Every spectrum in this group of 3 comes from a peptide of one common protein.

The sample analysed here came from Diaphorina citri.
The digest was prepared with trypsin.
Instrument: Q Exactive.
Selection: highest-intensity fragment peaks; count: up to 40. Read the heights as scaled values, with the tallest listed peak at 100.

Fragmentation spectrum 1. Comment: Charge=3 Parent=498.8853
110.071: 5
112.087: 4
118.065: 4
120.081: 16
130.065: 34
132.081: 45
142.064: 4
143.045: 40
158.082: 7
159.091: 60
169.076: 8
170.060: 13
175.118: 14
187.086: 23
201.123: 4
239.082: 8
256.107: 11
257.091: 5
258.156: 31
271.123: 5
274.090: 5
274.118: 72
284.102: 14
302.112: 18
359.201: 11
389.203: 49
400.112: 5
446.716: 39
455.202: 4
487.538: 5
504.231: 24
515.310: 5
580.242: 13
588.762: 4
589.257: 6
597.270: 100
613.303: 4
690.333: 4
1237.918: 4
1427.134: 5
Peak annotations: {"175.118": "y1", "359.201": "y3", "515.310": "y4", "258.156": "y4 2+", "389.203": "y6 2+", "446.716": "y7 2+", "504.231": "y8 2+", "597.270": "y9 2+", "302.112": "b2", "613.303": "y5-NH3", "588.762": "y9-NH3 2+", "284.102": "b2-H2O", "274.118": "a2", "112.087": "imm. R-NH3", "120.081": "imm. F", "159.091": "imm. W"}
Peptide: DWWDDFDRPSR, almost certain, 99%

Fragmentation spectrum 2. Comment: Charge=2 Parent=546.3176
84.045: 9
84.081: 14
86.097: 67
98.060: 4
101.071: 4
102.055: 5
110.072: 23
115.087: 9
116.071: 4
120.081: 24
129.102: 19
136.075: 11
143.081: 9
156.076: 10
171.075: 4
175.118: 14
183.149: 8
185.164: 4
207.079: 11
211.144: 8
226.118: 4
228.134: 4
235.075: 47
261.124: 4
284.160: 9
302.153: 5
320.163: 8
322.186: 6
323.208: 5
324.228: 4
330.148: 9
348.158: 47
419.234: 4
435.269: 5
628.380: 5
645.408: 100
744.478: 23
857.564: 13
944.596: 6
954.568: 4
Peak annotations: {"175.118": "y1", "322.186": "y2", "435.269": "y3", "645.408": "y5", "323.208": "y5 2+", "744.478": "y6", "857.564": "y7", "944.596": "y8", "235.075": "b2", "348.158": "b3", "628.380": "y5-NH3", "171.075": "b2-CH4SO", "284.160": "b3-CH4SO", "330.148": "b3-H2O", "207.079": "a2", "320.163": "a3", "183.149": "internal PL-CO", "211.144": "internal PL", "324.228": "internal PLL", "86.097": "imm. L/I", "120.081": "imm. F"}
Peptide: M[+15.9949]SLVPLLFR, almost certain, 99%

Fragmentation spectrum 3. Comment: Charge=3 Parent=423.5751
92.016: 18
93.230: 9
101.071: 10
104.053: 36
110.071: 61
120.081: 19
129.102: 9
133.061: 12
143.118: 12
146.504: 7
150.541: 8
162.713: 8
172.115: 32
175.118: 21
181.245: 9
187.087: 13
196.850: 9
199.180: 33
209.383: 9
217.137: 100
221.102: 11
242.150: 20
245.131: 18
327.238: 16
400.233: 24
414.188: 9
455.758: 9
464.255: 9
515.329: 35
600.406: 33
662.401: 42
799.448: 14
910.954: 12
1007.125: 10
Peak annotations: {"175.118": "y1", "515.329": "y5", "662.401": "y6", "799.448": "y7", "400.233": "y7 2+", "464.255": "y8 2+", "199.180": "a2", "101.071": "imm. Q", "110.071": "imm. H", "120.081": "imm. F"}
Peptide: LLDQHFGLGLR, almost certain, 99%

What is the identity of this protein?
Protein lethal(2)essential for life-like isoform X1 (LOC103510703, A0A1S4EDL2).

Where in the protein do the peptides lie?
MSLVPLLFR (12-20), DWWDDFDRPSR (21-31), LLDQHFGLGLR (32-42).

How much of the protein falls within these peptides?
That is 31 of 179 residues, so 17%.